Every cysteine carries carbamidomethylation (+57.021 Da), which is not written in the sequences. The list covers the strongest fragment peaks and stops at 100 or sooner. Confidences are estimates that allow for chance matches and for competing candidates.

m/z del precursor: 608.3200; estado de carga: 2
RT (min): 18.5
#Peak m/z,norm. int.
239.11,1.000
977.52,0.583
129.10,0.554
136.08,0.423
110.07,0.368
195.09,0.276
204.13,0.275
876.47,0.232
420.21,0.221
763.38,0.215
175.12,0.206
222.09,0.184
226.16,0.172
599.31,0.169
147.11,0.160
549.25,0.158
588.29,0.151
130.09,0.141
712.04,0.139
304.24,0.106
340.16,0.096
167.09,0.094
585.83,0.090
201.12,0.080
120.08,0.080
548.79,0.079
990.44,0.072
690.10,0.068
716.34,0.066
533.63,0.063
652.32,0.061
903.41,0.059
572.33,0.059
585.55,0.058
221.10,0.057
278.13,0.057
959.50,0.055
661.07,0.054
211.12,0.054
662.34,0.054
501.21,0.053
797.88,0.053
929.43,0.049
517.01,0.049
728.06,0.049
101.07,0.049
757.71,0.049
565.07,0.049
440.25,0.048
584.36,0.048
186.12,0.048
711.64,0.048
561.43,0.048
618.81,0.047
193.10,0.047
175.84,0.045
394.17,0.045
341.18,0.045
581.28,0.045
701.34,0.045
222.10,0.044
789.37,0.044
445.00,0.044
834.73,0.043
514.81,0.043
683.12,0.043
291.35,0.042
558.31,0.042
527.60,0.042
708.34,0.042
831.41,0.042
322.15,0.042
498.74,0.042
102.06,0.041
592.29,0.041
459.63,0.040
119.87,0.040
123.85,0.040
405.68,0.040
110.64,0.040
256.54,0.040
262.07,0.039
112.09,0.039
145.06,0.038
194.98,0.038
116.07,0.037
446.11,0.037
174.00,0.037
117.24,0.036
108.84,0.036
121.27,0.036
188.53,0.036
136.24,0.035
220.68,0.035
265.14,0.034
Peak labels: 147.11: y1, 204.13: y2, 420.21: y4, 549.25: y5, 662.34: y6, 763.38: y7, 876.47: y8, 977.52: y9, 239.11: b2, 340.16: b3, 129.10: y1-18, 130.09: y1-17, 186.12: y2-18, 959.50: y9-18, 548.79: y10-18(2+), 221.10: b2-18, 322.15: b3-18, 211.12: a2, 599.31: prec-18(2+), 102.06: Imm-E, 110.07: Imm-H
Candidate: THTITIESEGK (80%) or THTITIQ[Deamidated]SEGK (10%)

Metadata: The origin of the sample is Homo sapiens. The sample: strain: HEK293; material: cells; fraction: 08. Protein digestion was performed with trypsin. How were the ions fragmented? By HCD.